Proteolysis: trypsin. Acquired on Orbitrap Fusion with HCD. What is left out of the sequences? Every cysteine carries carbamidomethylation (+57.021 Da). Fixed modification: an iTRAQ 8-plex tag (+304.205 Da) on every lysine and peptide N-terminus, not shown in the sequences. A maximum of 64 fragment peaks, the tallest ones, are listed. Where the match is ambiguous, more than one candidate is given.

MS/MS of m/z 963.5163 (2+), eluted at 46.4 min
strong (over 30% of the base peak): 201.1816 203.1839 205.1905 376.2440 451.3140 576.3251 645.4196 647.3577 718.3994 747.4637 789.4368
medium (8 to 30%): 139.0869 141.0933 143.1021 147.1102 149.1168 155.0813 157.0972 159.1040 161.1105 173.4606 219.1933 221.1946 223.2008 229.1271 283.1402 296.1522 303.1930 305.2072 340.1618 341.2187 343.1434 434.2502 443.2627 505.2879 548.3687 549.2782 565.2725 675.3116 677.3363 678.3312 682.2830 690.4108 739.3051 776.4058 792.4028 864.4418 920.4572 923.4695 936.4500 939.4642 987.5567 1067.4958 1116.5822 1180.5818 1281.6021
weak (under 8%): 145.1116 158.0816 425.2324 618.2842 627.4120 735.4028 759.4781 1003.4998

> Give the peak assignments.
451.3140  y(1)
548.3687  y(2)
645.4196  y(3)
434.2502  b(1)
549.2782  b(2)
677.3363  b(3)
776.4058  b(4)
923.4695  b(5)
1281.6021  b(8)
627.4120  y(3)-H2O
1003.4998  b(6)-NH3

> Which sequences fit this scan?
EDQVFPM[+15.9949]NPPK (confidence 99%)

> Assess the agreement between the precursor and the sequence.
The calculated m/z comes out at 963.5162, for an error of +0.1 ppm.